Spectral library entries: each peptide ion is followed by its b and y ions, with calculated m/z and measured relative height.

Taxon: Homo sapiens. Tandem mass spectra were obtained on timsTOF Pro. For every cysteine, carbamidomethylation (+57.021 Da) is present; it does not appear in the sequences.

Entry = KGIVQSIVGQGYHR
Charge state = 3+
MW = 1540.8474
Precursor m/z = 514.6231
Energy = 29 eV
idx  M/Z  Relative  annotation
1  613.367  100.0  b6
2  312.178  96.3  y2
3  408.709  89.9  y7++
4  660.321  78.9  y5
5  359.175  69.3  y6++
6  526.335  67.7  b5
7  299.208  62.9  b3
8  816.411  61.4  y7
9  717.343  60.8  y6
10  330.664  51.3  y5++
11  825.519  45.0  b8
12  475.241  44.4  y3
13  398.276  40.2  b4
14  726.451  39.2  b7
15  532.263  36.0  y4
16  1144.586  36.0  y10
17  1016.527  14.3  y9
18  441.774  5.3  b9++

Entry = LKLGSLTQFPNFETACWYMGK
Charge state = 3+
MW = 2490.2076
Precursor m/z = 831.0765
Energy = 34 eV
idx  M/Z  Relative  annotation
1  752.323  100.0  y12++
2  204.134  75.0  y2
3  1199.678  70.8  b11
4  335.175  63.2  y3
5  600.343  59.7  b11++
6  458.196  59.0  y7++
7  508.720  56.2  y8++
8  684.317  54.2  y5
9  494.795  52.8  b9++
10  573.241  52.1  y9++
11  498.238  50.7  y4
12  915.385  50.0  y7
13  422.678  49.3  y6++
14  788.922  44.4  b14++
15  824.441  44.4  b15++
16  841.514  44.4  b8
17  673.877  42.4  b12++
18  738.398  41.0  b13++
19  421.261  38.9  b8++
20  713.456  34.0  b7
21  844.348  29.2  y6
22  988.583  29.2  b9
23  825.858  27.8  y13++
24  412.292  22.9  b4
25  1016.433  22.9  y8

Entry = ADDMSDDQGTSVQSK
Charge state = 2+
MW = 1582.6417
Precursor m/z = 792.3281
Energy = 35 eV
idx  M/Z  Relative  annotation
1  362.203  100.0  y3
2  750.225  61.8  b7
3  520.171  55.1  b5
4  1151.517  54.0  y11
5  1350.511  20.2  b13

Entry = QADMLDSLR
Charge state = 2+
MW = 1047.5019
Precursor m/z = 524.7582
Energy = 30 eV
idx  M/Z  Relative  annotation
1  603.346  100.0  y5
2  375.235  65.8  y3
3  490.262  44.5  y4
4  734.387  35.6  y6
5  315.130  21.9  b3
6  920.451  21.6  y8
7  559.254  17.1  b5
8  849.413  16.1  y7

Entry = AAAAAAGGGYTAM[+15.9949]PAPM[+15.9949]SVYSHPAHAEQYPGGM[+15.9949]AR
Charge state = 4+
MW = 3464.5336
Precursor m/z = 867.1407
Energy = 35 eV
idx  M/Z  Relative  annotation
1  356.193  100.0  b5
2  427.230  43.3  b6
3  1109.494  37.1  y20++
4  1080.478  33.2  b13
5  1024.452  24.7  y9
6  767.350  7.3  y7

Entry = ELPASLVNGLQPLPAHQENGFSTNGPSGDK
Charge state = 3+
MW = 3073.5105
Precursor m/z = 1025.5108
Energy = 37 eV
idx  M/Z  Relative  annotation
1  862.390  100.0  y9
2  976.958  87.4  y19++
3  1040.988  85.7  y20++
4  1126.041  67.2  y22++
5  928.432  62.2  y18++
6  503.246  47.9  y5
7  710.408  34.4  b7
8  1122.615  28.6  b11
9  871.890  23.5  y17++
10  1183.062  9.2  y23++
11  611.340  7.6  b6

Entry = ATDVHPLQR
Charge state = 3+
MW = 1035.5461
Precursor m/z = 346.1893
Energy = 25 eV
idx  M/Z  Relative  annotation
1  513.314  100.0  y4
2  325.690  52.0  y5++
3  650.373  33.6  y5
4  416.262  29.3  y3
5  303.178  24.0  y2
6  749.442  24.0  y6
7  432.738  19.1  y7++
8  387.187  8.8  b4

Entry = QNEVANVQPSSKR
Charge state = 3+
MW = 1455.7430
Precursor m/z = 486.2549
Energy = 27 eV
idx  M/Z  Relative  annotation
1  493.773  100.0  y9++
2  801.458  83.3  y7
3  656.300  74.1  b6
4  574.331  69.4  y5
5  471.220  64.8  b4
6  542.257  47.2  b5
7  702.389  44.4  y6
8  755.368  44.4  b7
9  477.278  40.7  y4

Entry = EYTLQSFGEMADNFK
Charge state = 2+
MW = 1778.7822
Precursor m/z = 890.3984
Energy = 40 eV
idx  M/Z  Relative  annotation
1  523.251  100.0  y4
2  394.161  90.5  b3
3  854.371  85.1  y7
4  1273.552  74.8  y11
5  294.181  71.6  y2
6  635.304  70.1  b5
7  722.336  69.3  b6
8  911.393  63.8  y8
9  1145.493  61.4  y10
10  594.288  60.6  y5
11  1257.546  49.6  b11
12  869.404  40.2  b7
13  725.329  34.6  y6
14  1058.461  33.9  y9
15  507.245  29.1  b4
16  293.113  26.8  b2
17  408.224  19.7  y3
18  1186.509  15.7  b10

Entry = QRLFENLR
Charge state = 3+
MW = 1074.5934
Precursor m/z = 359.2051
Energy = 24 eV
idx  M/Z  Relative  annotation
1  402.246  100.0  y3
2  398.251  58.3  b3
3  474.275  47.4  y7++
4  531.289  46.3  y4
5  288.203  37.7  y2
6  285.167  33.7  b2
7  678.357  24.6  y5
8  674.362  21.1  b5
9  791.441  13.1  y6
10  545.319  12.0  b4

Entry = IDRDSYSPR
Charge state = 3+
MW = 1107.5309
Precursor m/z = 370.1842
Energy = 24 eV
idx  M/Z  Relative  annotation
1  498.231  100.0  y8++
2  359.204  83.7  y3
3  272.172  67.4  y2
4  440.717  64.5  y7++
5  587.278  56.3  b5
6  724.326  47.4  y6
7  609.299  43.7  y5
8  500.246  38.5  b4

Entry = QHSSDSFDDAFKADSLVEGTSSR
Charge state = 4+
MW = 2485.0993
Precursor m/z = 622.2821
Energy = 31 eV
idx  M/Z  Relative  annotation
1  636.295  100.0  y6
2  507.252  65.0  y5
3  225.619  64.0  y4++
4  698.857  39.7  y13++
5  819.837  33.4  b15++
6  349.183  28.1  y3
7  735.363  27.4  y7
8  555.216  26.2  b5
9  935.479  24.3  y9
10  368.185  24.0  y7++
11  452.675  24.0  b8++
12  876.379  24.0  b16++
13  450.231  22.4  y4
14  1237.476  22.4  b11
15  266.125  19.9  b2
16  904.343  18.6  b8
17  353.157  16.4  b3
18  1090.407  14.8  b10
19  262.151  11.7  y2
20  642.248  2.8  b6
21  1121.543  2.8  y11

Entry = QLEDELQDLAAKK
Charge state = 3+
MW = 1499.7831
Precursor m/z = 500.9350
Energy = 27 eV
idx  M/Z  Relative  annotation
1  417.282  100.0  y4
2  645.393  86.3  y6
3  630.328  81.3  y11++
4  565.806  79.9  y10++
5  530.366  73.4  y5
6  387.229  65.5  y7++
7  346.245  64.0  y3
8  615.262  59.0  b5
9  275.208  58.3  y2
10  443.771  56.8  y8++
11  242.150  49.6  b2
12  486.219  39.6  b4
13  371.193  36.0  b3
14  773.452  30.2  y7
15  728.346  29.5  b6

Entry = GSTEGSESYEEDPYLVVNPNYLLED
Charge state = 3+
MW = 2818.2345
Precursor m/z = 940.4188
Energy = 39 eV
idx  M/Z  Relative  annotation
1  376.171  100.0  y3
2  263.087  96.9  y2
3  735.279  79.4  b8
4  1027.385  77.8  b10
5  652.319  77.0  y5
6  489.255  70.6  y4
7  246.108  68.3  b3
8  766.362  56.4  y6
9  648.247  54.0  b7
10  1271.455  50.8  b12
11  863.415  44.5  y7
12  375.151  43.7  b4
13  519.205  42.1  b6
14  898.342  40.5  b9
15  1156.428  37.3  b11
16  432.173  23.0  b5
17  977.457  7.9  y8